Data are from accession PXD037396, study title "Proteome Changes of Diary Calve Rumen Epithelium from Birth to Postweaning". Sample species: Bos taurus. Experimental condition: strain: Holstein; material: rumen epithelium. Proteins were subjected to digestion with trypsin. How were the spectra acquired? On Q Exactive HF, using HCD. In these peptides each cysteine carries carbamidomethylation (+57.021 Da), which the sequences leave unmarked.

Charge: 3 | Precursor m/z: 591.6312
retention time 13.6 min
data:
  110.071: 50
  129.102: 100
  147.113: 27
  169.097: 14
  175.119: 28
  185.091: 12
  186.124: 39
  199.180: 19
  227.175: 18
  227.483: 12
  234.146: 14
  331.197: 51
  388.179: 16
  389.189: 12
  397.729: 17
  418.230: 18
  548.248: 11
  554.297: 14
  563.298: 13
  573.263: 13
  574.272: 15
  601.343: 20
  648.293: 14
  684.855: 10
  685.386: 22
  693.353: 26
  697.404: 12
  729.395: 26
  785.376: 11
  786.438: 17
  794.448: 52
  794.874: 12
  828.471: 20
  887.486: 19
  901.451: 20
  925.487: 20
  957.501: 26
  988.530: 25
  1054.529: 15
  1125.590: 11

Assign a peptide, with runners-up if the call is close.
  GKSDPYHTTTGPLSPSK, very high, 99%

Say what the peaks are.
147.113 is y1; 234.146 is y2; 331.197 is y3; 418.230 is y4; 685.386 is y7; 786.438 is y8; 887.486 is y9; 988.530 is y10; 1125.590 is y11; 563.298 is y11 2+; 693.353 is y13 2+; 186.124 is b2; 388.179 is b4; 648.293 is b6; 573.263 is b11 2+; 129.102 is y1-H2O; 554.297 is y11-H2O 2+; 785.376 is y15-H2O 2+; 169.097 is b2-NH3; 185.091 is int SP; 110.071 is immonium H

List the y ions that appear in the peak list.
y1, y2, y3, y4, y7, y8, y9, y10, y11 and y13.

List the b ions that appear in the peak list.
b2, b4, b6 and b11.

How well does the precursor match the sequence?
m/z (calc) = 591.6320; error = -1.3 ppm.

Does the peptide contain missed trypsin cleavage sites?
1 skipped, after K2.